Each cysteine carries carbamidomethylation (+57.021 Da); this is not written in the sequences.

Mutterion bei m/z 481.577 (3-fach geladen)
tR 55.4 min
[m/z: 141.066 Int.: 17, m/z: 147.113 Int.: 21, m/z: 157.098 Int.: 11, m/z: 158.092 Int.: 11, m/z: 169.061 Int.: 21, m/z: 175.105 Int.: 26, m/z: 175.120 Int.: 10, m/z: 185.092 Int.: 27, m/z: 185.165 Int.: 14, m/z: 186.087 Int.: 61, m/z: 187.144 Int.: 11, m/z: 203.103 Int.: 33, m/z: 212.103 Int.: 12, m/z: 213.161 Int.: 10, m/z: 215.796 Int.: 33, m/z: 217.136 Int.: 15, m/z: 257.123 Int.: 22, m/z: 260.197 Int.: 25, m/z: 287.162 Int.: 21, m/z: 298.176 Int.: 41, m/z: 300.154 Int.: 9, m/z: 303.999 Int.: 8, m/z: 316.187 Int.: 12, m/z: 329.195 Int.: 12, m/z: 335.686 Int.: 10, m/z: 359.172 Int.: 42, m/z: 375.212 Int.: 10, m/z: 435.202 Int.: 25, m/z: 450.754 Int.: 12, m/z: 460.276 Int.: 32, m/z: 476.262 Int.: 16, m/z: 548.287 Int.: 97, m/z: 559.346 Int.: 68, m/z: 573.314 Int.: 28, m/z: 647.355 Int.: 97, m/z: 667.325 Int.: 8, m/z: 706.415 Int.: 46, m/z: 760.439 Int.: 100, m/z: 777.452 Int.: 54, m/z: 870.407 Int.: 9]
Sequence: IFHGSGVGDPFGPR
P(correct): 0.90
Formula: C66H95N19O18; Calculated monoisotopic mass: 1441.7102 Da; Intensity explained: 10%; Backbone bonds with an ion: 5 of 13; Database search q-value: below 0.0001; Protein: SPRY domain containing 3 (SPRYD3, A0A3Q1M5N5); Protein positions: 331-344; Organism: Bos taurus; Precursor neutral mass: 1441.709 Da
Peak identities: y1 at 175.120, y3 at 329.195, y4 at 476.262, y5 at 573.314, y5++ at 287.162, b6++ at 300.154, b9 at 870.407, y1-NH3 at 158.092
Likely co-fragmented peptide: ANAFVAELK (2+, m/z 481.77): y1 at 147.113, b2 at 186.087, b3 at 257.123, y2 at 260.197, y4 at 460.276, y5 at 559.346, y6 at 706.415, y7 at 777.452

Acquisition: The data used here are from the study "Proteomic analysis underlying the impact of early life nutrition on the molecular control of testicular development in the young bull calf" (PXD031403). Biological source: Bos taurus. Sample details: material: testes parenchyma. Cleaved with trypsin. Instrument: Q Exactive; fragmentation: HCD.